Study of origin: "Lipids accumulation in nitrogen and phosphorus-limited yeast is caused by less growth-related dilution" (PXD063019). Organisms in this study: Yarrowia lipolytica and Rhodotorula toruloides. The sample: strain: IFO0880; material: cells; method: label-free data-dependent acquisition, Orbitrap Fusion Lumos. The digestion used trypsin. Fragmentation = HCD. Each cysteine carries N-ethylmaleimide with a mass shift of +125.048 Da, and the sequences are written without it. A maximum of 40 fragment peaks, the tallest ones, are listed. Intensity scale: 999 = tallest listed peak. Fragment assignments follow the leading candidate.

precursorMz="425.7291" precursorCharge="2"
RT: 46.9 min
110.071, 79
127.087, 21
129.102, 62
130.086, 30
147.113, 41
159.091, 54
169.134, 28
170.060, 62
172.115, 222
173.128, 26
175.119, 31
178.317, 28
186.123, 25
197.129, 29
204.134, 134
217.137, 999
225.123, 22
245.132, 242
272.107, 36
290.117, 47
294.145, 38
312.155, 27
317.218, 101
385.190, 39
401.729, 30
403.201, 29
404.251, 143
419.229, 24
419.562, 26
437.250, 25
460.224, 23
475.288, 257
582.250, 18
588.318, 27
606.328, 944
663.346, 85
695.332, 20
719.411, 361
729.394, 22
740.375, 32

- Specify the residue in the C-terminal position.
  It is lysine (K).

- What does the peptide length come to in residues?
  It contains 8 residues.

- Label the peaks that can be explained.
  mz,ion
129.102,y1-H2O
130.086,y1-NH3
147.113,y1
186.123,y2-H2O
204.134,y2
217.137,a2
245.132,b2
272.107,internal-MAS-H2O
290.117,internal-MAS
317.218,y3
403.201,internal-LMAS
404.251,y4
475.288,y5
588.318,y6-H2O
606.328,y6
719.411,y7

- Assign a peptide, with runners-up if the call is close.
  MLMASLGK [0.99]

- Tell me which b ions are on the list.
  b2.

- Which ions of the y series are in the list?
  y1, y2, y3, y4, y5, y6 and y7.

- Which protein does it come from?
  ATP-dependent RNA helicase (FGENESH: predicted gene_7.208, A0A0K3CH85, Rhodotorula toruloides), residues 700 to 707; it is shared, with other genes numbering 2.

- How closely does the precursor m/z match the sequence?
  Theory gives m/z 425.7299; the error is then -1.9 ppm.